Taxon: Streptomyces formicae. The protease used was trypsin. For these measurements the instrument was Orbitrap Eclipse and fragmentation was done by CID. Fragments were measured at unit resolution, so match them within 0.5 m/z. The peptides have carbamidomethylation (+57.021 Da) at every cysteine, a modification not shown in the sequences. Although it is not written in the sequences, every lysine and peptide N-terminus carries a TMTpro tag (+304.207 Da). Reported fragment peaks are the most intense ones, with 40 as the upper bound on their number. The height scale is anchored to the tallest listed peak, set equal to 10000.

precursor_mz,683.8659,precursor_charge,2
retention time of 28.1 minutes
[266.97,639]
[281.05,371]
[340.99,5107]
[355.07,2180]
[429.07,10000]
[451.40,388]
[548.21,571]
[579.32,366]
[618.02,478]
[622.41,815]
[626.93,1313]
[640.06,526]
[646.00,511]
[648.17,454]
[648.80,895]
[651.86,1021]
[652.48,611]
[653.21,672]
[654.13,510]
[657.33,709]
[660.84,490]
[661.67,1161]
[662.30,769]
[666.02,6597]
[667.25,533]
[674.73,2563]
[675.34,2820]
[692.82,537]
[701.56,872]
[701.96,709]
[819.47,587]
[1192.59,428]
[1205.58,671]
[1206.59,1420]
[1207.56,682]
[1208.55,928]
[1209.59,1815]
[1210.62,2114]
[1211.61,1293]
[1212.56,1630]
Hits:
  NEQTQTVSR, probability 90%
Modified residues: only the fixed ones; Formula: C49[13C]7H96N16[15N]2O21; Matched intensity: 8%; Cleavages seen: 2 of 8; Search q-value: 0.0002; Source protein: Transcriptional regulator, GntR family (KY5_3710c, A0A291QAY7); Location: 108-116; Protein's organism: Streptomyces formicae; Order not fixed by the main ion series: N1-E2, Q3-S8
Marked peaks:
674.73	precursor-H2O²⁺
819.47	y7
548.21	b2
648.17	a3
1192.59	b8